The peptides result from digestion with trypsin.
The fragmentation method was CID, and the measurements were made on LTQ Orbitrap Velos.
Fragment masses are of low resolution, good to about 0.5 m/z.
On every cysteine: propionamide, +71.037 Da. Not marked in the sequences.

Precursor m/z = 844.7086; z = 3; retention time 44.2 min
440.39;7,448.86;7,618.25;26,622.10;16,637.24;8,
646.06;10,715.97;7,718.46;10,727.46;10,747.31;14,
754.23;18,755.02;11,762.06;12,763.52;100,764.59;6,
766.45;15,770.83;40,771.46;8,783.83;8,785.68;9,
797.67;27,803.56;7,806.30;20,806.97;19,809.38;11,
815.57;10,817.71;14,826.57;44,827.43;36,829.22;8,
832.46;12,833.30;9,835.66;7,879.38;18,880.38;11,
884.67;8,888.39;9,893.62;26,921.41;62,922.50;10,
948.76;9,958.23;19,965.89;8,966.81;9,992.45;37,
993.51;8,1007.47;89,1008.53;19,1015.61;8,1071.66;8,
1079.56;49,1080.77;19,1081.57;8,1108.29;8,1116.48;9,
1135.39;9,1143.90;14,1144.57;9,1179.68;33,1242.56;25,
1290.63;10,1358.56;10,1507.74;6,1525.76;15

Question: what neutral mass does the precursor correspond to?
2531.104 Da, calculated as (m/z − 1.00728) × 3.

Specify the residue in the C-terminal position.
R, arginine.

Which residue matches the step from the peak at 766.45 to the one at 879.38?
A difference of 112.93 is observed; it matches leucine or isoleucine (L/I), residue mass 113.08.

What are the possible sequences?
* SAHPMIEIQPADYSACEDQEAR - 0.99

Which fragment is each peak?
y13++ at 763.52; b9+ at 1007.47; y7+ at 921.41; y9+ or b19++ at 1079.56; b14++ at 770.83; y8+ at 992.45; b21++ at 1179.68; b16++ at 893.62; y5+ at 618.25; y10+ at 1242.56; b15++ at 806.30; b9+ isotope at 1008.53; b17++ at 958.23; b8+ at 879.38; y10++ at 622.10; b7+ at 766.45; y13+ at 1525.76; y6+ at 747.31; b20++ at 1143.90; b14-H2O++ at 762.06; b8+ isotope at 880.38; b13++ at 727.46; y7+ isotope at 922.50; b13-H2O++ at 718.46; b12+ at 1290.63; b12++ at 646.06; y16++ at 948.76; y8+ isotope at 993.51; b18++ at 1015.61; b8++ at 440.39; y13-H2O+ at 1507.74

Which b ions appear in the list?
b7, b8, b9, b12, b13, b14, b15, b16, b17, b18, b20 and b21.